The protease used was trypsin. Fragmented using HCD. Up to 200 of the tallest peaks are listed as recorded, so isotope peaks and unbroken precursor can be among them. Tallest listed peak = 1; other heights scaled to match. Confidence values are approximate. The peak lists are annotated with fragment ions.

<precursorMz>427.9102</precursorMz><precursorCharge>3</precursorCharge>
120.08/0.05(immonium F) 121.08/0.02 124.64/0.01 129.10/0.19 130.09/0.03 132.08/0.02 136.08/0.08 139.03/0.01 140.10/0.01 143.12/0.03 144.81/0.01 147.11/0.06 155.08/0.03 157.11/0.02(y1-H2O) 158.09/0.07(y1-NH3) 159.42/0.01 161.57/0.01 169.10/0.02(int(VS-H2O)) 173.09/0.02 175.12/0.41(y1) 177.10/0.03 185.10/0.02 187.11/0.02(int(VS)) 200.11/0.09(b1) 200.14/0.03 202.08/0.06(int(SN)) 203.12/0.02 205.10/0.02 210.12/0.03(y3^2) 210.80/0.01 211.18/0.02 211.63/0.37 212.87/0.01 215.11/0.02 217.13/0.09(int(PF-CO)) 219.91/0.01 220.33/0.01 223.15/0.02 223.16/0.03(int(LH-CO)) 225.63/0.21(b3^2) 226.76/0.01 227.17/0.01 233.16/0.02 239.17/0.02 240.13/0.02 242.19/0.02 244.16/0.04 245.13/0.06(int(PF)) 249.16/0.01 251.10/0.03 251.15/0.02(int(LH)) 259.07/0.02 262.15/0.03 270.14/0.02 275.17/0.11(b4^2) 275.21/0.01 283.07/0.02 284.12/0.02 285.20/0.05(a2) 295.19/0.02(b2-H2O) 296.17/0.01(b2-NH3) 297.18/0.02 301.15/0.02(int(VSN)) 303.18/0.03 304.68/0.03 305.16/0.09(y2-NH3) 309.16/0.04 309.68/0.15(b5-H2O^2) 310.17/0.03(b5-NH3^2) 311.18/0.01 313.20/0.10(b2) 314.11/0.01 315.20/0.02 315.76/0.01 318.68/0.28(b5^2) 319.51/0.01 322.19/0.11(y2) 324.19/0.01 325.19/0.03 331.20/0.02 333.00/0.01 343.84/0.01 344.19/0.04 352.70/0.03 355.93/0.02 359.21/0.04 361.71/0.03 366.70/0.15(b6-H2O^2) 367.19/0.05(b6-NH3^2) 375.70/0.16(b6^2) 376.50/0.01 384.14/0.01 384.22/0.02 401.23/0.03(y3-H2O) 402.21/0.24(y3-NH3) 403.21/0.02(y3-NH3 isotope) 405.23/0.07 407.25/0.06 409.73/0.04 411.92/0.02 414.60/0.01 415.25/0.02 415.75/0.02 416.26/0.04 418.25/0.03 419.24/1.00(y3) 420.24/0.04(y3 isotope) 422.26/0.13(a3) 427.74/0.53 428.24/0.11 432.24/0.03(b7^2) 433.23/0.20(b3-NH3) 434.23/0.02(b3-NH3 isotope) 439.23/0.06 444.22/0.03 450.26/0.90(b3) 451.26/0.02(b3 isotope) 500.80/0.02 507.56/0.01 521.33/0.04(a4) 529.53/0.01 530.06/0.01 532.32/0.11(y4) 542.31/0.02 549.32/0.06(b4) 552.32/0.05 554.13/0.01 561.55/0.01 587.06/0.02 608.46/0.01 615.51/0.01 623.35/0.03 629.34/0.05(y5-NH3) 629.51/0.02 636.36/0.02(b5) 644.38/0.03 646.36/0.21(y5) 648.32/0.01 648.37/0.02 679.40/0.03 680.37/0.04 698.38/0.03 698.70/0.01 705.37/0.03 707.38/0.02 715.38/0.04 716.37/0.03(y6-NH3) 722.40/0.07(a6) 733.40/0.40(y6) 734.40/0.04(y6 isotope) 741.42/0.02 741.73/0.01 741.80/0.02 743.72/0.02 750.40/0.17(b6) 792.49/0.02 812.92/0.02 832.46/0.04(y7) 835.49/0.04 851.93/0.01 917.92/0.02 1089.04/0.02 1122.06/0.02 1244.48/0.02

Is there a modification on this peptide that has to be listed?
Yes. Modification(s): carbamylation on the N-terminus.

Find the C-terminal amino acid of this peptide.
That is arginine (R).

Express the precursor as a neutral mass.
1280.709 Da [(m/z − 1.00728) × 3].

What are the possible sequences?
[Carbamyl]-RLHVSNIPFR - very high

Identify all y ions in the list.
y1, y2, y3, y4, y5, y6 and y7.